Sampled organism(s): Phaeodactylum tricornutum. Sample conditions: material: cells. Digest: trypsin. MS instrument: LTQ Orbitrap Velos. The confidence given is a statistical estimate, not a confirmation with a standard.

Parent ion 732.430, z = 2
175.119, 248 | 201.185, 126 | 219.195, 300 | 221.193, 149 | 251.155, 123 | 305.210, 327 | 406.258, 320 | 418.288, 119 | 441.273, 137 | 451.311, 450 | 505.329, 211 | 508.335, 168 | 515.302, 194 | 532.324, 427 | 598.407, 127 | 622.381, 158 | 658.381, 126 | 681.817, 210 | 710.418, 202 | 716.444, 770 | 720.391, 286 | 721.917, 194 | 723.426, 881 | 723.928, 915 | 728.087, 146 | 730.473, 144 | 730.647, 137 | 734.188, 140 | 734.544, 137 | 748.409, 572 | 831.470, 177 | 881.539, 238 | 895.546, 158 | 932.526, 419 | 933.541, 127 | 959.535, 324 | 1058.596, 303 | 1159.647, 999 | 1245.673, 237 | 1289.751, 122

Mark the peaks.
175.119 -> y1+; 532.324 -> y4+; 716.444 -> y6+; 831.470 -> y7+; 959.535 -> y8+; 1058.596 -> y9+; 406.258 -> b1+; 505.329 -> b2+; 748.409 -> b4+; 932.526 -> b6+; 1289.751 -> b9+; 515.302 -> y4-NH3+; 723.426 -> precursor-H2O++; 305.210 -> tag ion; 723.928 -> precursor-H2O++ M+1

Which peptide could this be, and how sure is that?
(+304.21)-TVQDALPLFR
Assignment confidence: 99%

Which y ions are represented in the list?
y1, y4, y6, y7, y8 and y9.

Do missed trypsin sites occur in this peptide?
None were missed.